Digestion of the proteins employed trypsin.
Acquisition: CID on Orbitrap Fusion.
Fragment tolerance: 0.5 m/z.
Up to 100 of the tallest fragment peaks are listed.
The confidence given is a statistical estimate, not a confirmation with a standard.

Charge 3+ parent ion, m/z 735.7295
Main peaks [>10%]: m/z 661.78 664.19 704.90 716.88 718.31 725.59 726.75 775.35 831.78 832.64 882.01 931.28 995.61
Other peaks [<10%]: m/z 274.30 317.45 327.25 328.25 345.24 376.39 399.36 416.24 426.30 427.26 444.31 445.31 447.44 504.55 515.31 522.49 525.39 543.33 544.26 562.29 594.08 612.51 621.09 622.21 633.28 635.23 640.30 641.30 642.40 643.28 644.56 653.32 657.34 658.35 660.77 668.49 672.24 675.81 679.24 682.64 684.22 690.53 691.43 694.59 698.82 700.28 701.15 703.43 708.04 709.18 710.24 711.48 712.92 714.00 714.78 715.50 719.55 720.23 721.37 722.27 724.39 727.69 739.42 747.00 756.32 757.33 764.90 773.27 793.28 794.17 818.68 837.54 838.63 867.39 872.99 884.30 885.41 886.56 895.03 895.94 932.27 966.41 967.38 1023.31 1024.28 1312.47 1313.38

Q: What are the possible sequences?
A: SEGAVVNVQPTDK(+229.16)EFTVR, high

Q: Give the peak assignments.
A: 661.78 (y9^2), 931.28 (y14^2), 725.59 (y10^2), 716.88 (y10-NH3^2 or y10-H2O^2), 831.78 (y12^2), 775.35 (y11^2), 664.19 (y16^3), 444.31 (b5), 426.30 (b5-H2O), 756.32 (b8), 640.30 (b7-NH3), 543.33 (b6), 345.24 (b4), 427.26 (b5-H2O+i), 445.31 (b5+i), 641.30 (b7-NH3+i), 657.34 (b7)